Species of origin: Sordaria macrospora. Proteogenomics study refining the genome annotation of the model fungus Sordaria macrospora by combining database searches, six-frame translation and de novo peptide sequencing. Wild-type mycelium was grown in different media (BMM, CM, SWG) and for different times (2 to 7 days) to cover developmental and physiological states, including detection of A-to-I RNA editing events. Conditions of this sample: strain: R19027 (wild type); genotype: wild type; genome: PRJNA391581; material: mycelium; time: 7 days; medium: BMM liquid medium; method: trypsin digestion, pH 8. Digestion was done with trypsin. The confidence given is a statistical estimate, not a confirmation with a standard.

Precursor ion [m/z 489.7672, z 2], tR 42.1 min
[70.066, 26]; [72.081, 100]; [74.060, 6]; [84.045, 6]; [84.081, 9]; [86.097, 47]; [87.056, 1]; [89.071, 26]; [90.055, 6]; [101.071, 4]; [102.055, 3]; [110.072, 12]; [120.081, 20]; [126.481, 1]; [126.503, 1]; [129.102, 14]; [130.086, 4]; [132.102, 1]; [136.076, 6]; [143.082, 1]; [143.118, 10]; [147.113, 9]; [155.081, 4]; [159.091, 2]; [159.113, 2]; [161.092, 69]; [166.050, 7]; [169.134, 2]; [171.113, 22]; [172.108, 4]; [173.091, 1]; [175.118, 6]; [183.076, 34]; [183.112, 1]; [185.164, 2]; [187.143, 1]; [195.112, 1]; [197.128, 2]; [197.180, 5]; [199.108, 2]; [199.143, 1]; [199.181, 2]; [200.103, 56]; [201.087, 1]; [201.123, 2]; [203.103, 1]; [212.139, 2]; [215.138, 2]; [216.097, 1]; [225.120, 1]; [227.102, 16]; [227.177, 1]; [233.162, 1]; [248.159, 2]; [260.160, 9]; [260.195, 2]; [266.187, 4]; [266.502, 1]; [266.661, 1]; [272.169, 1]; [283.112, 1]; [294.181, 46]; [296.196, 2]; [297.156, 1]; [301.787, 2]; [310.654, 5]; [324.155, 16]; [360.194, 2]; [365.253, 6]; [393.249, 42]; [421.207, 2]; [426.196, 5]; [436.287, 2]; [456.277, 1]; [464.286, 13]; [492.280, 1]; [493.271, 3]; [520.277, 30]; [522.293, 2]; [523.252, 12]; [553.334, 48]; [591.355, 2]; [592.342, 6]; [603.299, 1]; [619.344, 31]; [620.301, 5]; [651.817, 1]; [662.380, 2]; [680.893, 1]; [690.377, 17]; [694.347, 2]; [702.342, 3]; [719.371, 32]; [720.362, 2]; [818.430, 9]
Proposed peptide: AQPEPPVVAA
P(correct): 99%
Mods: none | Chemical formula: C44H71N11O14 | Calculated mass: 977.5182 Da | Share of listed intensity explained: 71% | Backbone bonds with an ion: 8 of 9 | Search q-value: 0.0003 | Source protein: Uncharacterized protein (SMACR_06292, A0A8S8ZWH9) | Protein positions: 569-578 | Taxon: Sordaria macrospora | Neutral mass: 977.520 Da | Peptide ends: one end was not made by the enzyme | Residues whose order the peaks leave open: A1-Q2
Ions assigned: 70.066 imm. P, 72.081 imm. V, 84.045 imm. E-H2O, 90.055 y1, 101.071 imm. Q, 102.055 imm. E, 143.082 y2-H2O, 143.118 internal VA-CO, 161.092 y2, 169.134 internal PV-CO, 171.113 internal VA, 172.108 a2, 183.076 b2-NH3, 195.112 internal PP, 197.128 internal PV, 199.108 internal PE-CO, 199.143 internal VV, 200.103 b2, 227.102 internal PE, 260.160 y3, 294.181 internal PPV, 296.196 internal PVV, 297.156 b3, 324.155 internal PEP, 393.249 internal PPVV, 421.207 internal PEPP, 426.196 b4, 456.277 y5, 464.286 internal PPVVA, 520.277 internal PEPPV, 523.252 b5, 553.334 y6, 619.344 internal PEPPVV, 620.301 b6, 702.342 b7-NH3, 719.371 b7, 818.430 b8